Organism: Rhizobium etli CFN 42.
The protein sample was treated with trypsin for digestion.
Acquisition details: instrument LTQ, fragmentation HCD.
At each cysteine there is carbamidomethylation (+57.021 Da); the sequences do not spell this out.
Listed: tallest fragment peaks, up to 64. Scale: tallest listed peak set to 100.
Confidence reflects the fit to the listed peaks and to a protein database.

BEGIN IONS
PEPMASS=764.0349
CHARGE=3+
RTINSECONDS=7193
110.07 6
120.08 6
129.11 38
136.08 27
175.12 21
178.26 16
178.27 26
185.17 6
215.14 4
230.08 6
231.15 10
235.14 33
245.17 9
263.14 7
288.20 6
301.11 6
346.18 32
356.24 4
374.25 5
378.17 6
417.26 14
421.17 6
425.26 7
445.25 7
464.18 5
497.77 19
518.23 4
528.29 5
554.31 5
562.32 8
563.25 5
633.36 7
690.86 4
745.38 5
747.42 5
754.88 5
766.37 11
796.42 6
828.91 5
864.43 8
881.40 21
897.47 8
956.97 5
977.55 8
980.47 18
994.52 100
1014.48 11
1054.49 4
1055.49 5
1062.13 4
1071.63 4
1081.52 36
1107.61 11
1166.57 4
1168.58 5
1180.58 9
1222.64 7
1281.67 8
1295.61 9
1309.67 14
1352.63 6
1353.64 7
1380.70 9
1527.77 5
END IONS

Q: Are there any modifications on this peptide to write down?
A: None.

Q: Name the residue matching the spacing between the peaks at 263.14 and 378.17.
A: Observed 115.03, residue mass 115.03, matched to aspartate (D).

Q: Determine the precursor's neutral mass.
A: Subtract 1.00728 from the m/z and multiply the result by 3: 2289.083 Da.

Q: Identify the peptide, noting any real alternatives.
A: VYDNAAEFASDIPTYAHHLR [0.99]

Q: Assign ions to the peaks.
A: H immonium = 110.07, F immonium = 120.08, Y immonium = 136.08, y1 = 175.12, internal-DN = 230.08, a2 = 235.14, b2 = 263.14, y2 = 288.20, internal-DNA = 301.11, b3 = 378.17, internal-FASD = 421.17, y3 = 425.26, internal-YDNA = 464.18, y8²⁺ = 497.77, y9²⁺ = 554.31, y4 = 562.32, b5 = 563.25, y5 = 633.36, y12²⁺ = 690.86, y6 = 796.42, y14²⁺ = 828.91, y15²⁺ = 864.43, y7 = 897.47, y17²⁺ = 956.97, y8 = 994.52, y18²⁺ = 1014.48, y9 = 1107.61, y10 = 1222.64, y11 = 1309.67, y12 = 1380.70, y13 = 1527.77

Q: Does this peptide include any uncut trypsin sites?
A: None were missed.

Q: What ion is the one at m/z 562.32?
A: The ion observed at m/z 562.32 is y4. It represents the last 4 residues (HHLR), charge 1+.

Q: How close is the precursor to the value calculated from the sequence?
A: The error is +0.6 ppm, given a calculated m/z of 764.0344.

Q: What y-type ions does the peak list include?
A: y1, y2, y3, y4, y5, y6, y7, y8, y9, y10, y11, y12, y13, y14, y15, y17 and y18.